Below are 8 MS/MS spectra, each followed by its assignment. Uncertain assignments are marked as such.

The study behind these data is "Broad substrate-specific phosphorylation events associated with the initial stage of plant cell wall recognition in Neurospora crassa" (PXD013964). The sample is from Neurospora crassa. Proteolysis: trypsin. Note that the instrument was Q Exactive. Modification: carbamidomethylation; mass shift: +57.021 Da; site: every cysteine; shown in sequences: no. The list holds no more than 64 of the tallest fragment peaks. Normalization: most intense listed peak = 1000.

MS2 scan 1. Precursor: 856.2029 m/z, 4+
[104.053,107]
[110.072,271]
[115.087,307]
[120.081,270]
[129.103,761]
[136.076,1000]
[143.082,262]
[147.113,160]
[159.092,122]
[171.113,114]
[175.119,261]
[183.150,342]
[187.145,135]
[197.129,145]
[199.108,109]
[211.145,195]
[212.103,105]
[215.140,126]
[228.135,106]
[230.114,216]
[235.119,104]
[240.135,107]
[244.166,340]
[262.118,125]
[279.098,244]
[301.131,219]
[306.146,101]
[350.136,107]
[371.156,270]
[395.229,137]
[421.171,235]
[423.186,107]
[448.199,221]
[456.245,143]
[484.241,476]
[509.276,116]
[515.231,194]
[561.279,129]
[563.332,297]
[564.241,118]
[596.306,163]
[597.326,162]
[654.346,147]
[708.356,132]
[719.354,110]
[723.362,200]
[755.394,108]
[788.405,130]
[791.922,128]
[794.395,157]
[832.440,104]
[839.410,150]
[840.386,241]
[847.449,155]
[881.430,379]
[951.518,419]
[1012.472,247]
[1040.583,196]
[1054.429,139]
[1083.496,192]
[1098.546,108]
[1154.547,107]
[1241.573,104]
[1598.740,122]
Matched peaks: y1+ = 147.113; y4+ = 563.332; y5+ = 723.362; y6+ = 794.395; y7+ = 881.430; y8+ = 1012.472; y9+ = 1083.496; y10+ = 1154.547; y11+ = 1241.573; b2+ = 143.082; b3+ = 306.146; b4+ = 421.171; b15++ = 847.449; y1-H2O+ = 129.103; b17-NH3++ = 951.518; a2+ = 115.087; internal-SAA-H2O = 212.103; internal-SAA = 230.114; internal-AYD = 350.136; immonium M = 104.053; immonium H = 110.072; immonium F = 120.081; immonium Y = 136.076
Suggested sequence: AAYDVTLKPHHSFLIKPIFSAAMSACPYRK selected as M+2
Confidence: highly likely
Next best: none
Modified residues: only the fixed ones | Calculated monoisotopic mass: 3418.7682 Da

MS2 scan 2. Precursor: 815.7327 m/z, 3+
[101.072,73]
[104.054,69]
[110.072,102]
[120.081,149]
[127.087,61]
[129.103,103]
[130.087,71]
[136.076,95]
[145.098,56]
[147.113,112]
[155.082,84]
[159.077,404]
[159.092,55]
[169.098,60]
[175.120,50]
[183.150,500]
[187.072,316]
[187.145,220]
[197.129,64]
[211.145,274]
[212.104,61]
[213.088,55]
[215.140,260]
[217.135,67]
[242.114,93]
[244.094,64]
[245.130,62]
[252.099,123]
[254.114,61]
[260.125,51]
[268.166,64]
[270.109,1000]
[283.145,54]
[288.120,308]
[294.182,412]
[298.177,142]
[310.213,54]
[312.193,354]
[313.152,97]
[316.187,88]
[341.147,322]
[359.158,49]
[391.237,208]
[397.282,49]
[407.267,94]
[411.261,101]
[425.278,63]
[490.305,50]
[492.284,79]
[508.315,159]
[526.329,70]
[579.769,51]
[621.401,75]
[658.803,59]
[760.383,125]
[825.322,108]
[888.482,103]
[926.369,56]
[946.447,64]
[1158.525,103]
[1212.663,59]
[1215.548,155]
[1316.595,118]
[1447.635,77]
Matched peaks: y1+ = 147.113; y2+ = 294.182; y3+ = 391.237; y4+ = 492.284; y6+ = 760.383; y8+ = 946.447; y10+ = 1158.525; y10++ = 579.769; y11+ = 1215.548; y12+ = 1316.595; y12++ = 658.803; y13+ = 1447.635; b2+ = 187.072; b3+ = 288.120; b4+ = 359.158; y1-H2O+ = 129.103; y1-NH3+ = 130.087; b3-H2O+ = 270.109; b4-H2O+ = 341.147; a2+ = 159.077; a3+ = 260.125; internal-GP-CO = 127.087; internal-GP = 155.082; internal-AP = 169.098; internal-PI-CO = 183.150; internal-IT-CO = 187.145; internal-IT-H2O = 197.129; internal-PI = 211.145; internal-PD = 213.088; internal-IT = 215.140; internal-PF-CO = 217.135; internal-PF = 245.130; internal-TIT-H2O = 298.177; internal-PIT = 312.193; internal-TIT = 316.187; internal-PITI = 425.278; internal-PITIT = 526.329; immonium M = 104.054; immonium H = 110.072; immonium F = 120.081
Suggested sequence: DATAPITITLMTGPDADHMTPFK selected as M+1
Confidence: almost certain
Next best: none
Modified residues: none | Calculated monoisotopic mass: 2443.1763 Da

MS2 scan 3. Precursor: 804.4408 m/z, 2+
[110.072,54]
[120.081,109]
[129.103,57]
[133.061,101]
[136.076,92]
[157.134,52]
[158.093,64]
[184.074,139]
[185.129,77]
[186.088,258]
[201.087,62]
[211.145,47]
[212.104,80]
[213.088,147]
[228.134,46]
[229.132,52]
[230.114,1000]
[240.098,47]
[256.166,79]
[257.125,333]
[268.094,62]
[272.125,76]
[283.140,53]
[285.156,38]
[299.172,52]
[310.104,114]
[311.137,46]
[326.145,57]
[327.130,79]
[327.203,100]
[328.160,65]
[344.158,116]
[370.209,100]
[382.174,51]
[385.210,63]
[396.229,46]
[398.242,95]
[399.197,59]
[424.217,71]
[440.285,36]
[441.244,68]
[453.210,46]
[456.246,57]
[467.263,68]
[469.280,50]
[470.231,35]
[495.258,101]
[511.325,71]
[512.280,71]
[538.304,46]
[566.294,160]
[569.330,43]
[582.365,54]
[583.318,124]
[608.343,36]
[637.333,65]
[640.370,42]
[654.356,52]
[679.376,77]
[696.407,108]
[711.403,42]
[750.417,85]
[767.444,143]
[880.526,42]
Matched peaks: y1+ = 133.061; y2+ = 230.114; y3+ = 344.158; b2+ = 186.088; b3+ = 257.125; b4+ = 370.209; b5+ = 441.244; b6+ = 512.280; b7+ = 583.318; b8+ = 696.407; b9+ = 767.444; b10+ = 880.526; y2-H2O+ = 212.104; y2-NH3+ = 213.088; y3-H2O+ = 326.145; y3-NH3+ = 327.130; b3-NH3+ = 240.098; b5-NH3+ = 424.217; b6-NH3+ = 495.258; b7-NH3+ = 566.294; b8-NH3+ = 679.376; b9-NH3+ = 750.417; a2+ = 158.093; a3+ = 229.132; internal-AI-CO = 157.134; internal-AI = 185.129; internal-AE = 201.087; internal-IN = 228.134; internal-AAI = 256.166; internal-AEA = 272.125; internal-AIN = 299.172; internal-AAIA = 327.203; internal-AIAE = 385.210
Suggested sequence: NAAIAAALAIAEAINPN
Confidence: almost certain
Next best: none
Modified residues: none | Calculated monoisotopic mass: 1606.8679 Da

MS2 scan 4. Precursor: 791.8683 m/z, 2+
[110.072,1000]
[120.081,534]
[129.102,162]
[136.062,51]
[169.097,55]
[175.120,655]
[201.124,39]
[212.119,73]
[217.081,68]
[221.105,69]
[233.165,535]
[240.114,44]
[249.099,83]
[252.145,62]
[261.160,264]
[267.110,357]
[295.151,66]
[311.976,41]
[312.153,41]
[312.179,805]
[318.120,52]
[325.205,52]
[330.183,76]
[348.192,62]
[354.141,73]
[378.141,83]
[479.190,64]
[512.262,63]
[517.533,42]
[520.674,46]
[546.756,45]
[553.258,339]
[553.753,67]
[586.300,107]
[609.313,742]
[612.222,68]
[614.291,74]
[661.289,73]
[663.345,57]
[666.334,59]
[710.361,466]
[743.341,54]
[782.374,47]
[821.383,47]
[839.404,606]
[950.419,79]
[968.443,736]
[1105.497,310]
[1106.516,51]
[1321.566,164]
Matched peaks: y1+ = 175.120; y2+ = 312.179; y4+ = 512.262; y5+ = 609.313; y6+ = 710.361; y7+ = 839.404; y8+ = 968.443; y9+ = 1105.497; y9++ = 553.258; y11+ = 1321.566; y11++ = 661.289; b2+ = 261.160; b3+ = 348.192; b5+ = 614.291; b6+ = 743.341; y2-NH3+ = 295.151; y7-H2O+ = 821.383; y8-H2O+ = 950.419; b3-H2O+ = 330.183; a2+ = 233.165; a5+ = 586.300; parent-H2O++ = 782.374; internal-PA = 169.097; internal-LS = 201.124; internal-SE = 217.081; internal-EH-H2O = 249.099; internal-EH = 267.110; internal-SEH = 354.141; immonium H = 110.072; immonium F = 120.081
Suggested sequence: FLSEHEETPAEHR selected as M+1
Confidence: almost certain
Next best: none
Modified residues: none | Calculated monoisotopic mass: 1580.7219 Da

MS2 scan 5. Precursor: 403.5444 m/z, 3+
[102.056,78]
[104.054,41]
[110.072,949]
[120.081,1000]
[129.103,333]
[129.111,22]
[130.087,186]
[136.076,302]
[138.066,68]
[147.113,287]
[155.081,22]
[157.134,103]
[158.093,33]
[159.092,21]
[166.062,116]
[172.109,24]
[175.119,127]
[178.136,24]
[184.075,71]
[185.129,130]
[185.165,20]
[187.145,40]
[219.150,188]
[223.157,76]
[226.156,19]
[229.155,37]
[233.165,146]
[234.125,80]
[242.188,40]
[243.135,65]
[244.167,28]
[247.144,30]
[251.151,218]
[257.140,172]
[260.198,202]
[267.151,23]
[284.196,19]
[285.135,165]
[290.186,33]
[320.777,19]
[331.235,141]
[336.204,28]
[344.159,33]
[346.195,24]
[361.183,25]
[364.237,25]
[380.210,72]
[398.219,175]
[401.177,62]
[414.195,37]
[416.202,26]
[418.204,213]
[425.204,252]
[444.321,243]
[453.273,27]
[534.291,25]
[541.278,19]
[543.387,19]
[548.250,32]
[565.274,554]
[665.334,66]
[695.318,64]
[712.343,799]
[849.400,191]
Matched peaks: -
Suggested sequence: unknown

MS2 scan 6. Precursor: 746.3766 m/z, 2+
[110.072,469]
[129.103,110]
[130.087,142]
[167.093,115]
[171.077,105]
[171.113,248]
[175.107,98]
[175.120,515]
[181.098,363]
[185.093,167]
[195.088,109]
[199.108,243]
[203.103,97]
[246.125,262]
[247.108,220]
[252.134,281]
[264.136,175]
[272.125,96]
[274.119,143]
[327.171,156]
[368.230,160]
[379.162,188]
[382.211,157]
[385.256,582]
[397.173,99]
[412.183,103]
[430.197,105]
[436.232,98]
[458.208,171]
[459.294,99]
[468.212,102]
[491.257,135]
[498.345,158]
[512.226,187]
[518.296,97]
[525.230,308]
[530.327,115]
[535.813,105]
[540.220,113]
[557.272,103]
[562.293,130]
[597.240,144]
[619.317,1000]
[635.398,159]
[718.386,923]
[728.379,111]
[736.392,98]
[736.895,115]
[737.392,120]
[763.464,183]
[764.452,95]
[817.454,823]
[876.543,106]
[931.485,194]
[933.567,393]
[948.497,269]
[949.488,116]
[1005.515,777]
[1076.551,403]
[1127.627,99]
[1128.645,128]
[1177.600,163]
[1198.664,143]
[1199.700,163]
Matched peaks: y1+ = 175.120; y5+ = 491.257; y6+ = 562.293; y7+ = 619.317; y8+ = 718.386; y9+ = 817.454; y10+ = 948.497; y11+ = 1005.515; y12+ = 1076.551; y13+ = 1177.600; b4-H2O+ = 397.173; b5-H2O+ = 468.212; b6-H2O+ = 525.230; internal-PT-CO = 171.113; internal-TT-CO = 175.107; internal-PT-H2O = 181.098; internal-SP = 185.093; internal-PT = 199.108; internal-TT = 203.103; internal-PTAGM = 458.208; internal-PTAGMV = 557.272
Suggested sequence: ESPTAGMVVGAGGTTR selected as M+1
Confidence: highly likely
Next best: none
Modified residues: none | Calculated monoisotopic mass: 1489.7195 Da

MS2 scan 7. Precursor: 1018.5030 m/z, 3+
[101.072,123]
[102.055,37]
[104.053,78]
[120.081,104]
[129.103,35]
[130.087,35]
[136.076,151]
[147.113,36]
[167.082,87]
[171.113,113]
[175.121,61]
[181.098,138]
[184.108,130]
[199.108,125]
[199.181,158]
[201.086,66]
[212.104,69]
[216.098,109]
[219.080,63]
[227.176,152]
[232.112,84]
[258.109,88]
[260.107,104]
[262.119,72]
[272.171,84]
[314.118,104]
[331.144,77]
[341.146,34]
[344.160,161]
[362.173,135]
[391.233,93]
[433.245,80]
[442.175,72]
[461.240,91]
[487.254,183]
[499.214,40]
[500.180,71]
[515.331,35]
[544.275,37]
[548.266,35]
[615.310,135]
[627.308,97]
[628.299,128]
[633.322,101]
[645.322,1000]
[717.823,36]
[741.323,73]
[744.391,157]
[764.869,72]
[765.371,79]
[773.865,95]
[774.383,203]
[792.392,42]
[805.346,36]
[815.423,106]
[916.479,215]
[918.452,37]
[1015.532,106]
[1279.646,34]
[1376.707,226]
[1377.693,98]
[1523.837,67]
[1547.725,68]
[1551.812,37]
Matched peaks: y1+ = 147.113; y5+ = 548.266; y6+ = 645.322; y7+ = 744.391; y8+ = 815.423; y9+ = 916.479; y10+ = 1015.532; y12+ = 1279.646; y13+ = 1376.707; y17++ = 918.452; b2+ = 260.107; b3+ = 331.144; y1-H2O+ = 129.103; y1-NH3+ = 130.087; y6-H2O+ = 627.308; y6-NH3+ = 628.299; b3-NH3+ = 314.118; b4-H2O+ = 442.175; b5-NH3+ = 500.180; b7-H2O+ = 741.323; a1+ = 101.072; a2+ = 232.112; internal-GL = 171.113; internal-PT-H2O = 181.098; internal-PN-CO = 184.108; internal-PT = 199.108; internal-AE = 201.086; internal-PN = 212.104; internal-SQ = 216.098; internal-SM = 219.080; internal-AEG = 258.109; internal-PTY-H2O = 344.160; internal-PTY = 362.173; internal-PTYV = 461.240; internal-PNGTE = 499.214; internal-PTYVTA = 633.322; immonium E = 102.055; immonium M = 104.053; immonium Y = 136.076
Suggested sequence: QMAEGLEKDGASMSQIPTYVTAVPNGTEK selected as M+1
Confidence: highly likely
Next best: none
Modified residues: none | Calculated monoisotopic mass: 3051.4529 Da

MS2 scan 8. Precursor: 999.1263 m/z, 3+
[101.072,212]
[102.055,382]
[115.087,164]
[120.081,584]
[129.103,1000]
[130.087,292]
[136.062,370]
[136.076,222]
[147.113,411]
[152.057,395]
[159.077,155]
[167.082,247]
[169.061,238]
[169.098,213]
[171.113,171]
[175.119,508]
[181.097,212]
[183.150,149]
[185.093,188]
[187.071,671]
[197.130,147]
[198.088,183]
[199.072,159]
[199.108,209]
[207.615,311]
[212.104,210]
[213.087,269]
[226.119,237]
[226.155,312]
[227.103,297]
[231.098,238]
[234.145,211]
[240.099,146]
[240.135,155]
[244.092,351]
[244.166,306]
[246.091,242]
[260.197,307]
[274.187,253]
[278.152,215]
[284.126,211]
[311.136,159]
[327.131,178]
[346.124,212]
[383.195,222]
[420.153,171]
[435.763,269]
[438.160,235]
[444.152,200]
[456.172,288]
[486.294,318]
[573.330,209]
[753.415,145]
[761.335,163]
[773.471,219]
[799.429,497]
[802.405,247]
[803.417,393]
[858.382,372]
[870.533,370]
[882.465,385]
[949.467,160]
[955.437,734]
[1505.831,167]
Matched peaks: y1+ = 147.113; y2+ = 260.197; y4+ = 486.294; y5+ = 573.330; y7+ = 799.429; y14++ = 802.405; b2+ = 187.071; b3+ = 244.092; y1-H2O+ = 129.103; y1-NH3+ = 130.087; y8-H3PO4+ = 882.465; y14-H3PO4+ = 1505.831; y14-H3PO4++ = 753.415; b2-H2O+ = 169.061; b5-H2O+ = 456.172; a1+ = 102.055; a2+ = 159.077; internal-PEG = 284.126; internal-TED = 346.124; internal-PEGV = 383.195
Suggested sequence: EGGETEDVNMESIPEGVIKT(ph)PESPELK selected as M+1
Confidence: highly likely
Next best: none
Modified residues: phosphorylation on T20 | Calculated monoisotopic mass: 2993.3464 Da